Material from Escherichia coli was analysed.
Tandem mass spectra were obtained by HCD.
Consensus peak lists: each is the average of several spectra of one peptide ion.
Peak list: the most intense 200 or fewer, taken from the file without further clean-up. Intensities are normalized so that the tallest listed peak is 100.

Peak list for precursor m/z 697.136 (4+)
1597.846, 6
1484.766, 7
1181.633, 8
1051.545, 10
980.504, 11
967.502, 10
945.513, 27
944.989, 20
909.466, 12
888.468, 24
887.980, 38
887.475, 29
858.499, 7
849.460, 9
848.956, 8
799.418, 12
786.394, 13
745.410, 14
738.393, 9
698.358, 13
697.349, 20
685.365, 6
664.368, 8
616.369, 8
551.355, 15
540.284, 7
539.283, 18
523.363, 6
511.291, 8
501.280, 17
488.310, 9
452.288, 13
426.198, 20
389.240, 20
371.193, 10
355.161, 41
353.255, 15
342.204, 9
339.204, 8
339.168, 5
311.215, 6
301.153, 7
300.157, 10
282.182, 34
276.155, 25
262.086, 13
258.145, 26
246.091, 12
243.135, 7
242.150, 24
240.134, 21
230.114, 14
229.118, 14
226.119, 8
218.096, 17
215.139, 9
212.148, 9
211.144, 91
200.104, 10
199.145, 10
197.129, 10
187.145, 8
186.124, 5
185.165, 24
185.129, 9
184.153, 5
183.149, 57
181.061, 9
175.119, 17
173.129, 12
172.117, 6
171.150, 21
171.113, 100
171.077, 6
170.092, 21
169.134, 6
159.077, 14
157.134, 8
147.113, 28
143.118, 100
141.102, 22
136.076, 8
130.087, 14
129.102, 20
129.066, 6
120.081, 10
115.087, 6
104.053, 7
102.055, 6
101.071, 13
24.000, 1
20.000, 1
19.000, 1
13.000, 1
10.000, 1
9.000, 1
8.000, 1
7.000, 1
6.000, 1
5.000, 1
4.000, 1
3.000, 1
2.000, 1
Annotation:
147.113	y1
276.155	y2
389.240	y3
488.310	y4
616.369	y5
967.502	y8
1181.633	y10
685.365	y12^2
1484.766	y13
1597.846	y14
799.418	y14^2
848.956	y15^2
171.113	b2
242.150	b3
339.204	b4
452.288	b5
551.355	b6
129.102	y1-H2O
130.087	y1-NH3
258.145	y2-H2O
143.118	a2
523.363	a6
240.134	int(PAA)
282.182	int(APL)
300.157	int(DAL)
342.204	int(VIE)
355.161	int(PAAD)
371.193	int(ADAL)
426.198	int(PAADA)
539.283	int(PAADAL)
101.071	immonium Q
102.055	immonium E
172.117	b2 13C
540.284	int(PAADAL) 13C
849.460	y15^2 13C
Peptide call: AVAPLVPAADALVLDSTTLSIEQVIEK, carrying a sodium ion in place of a proton (+21.982 Da) at an undetermined site (0.99)
Source protein: Cytidylate kinase (cmk, P0A6I0) | Protein positions: 189-215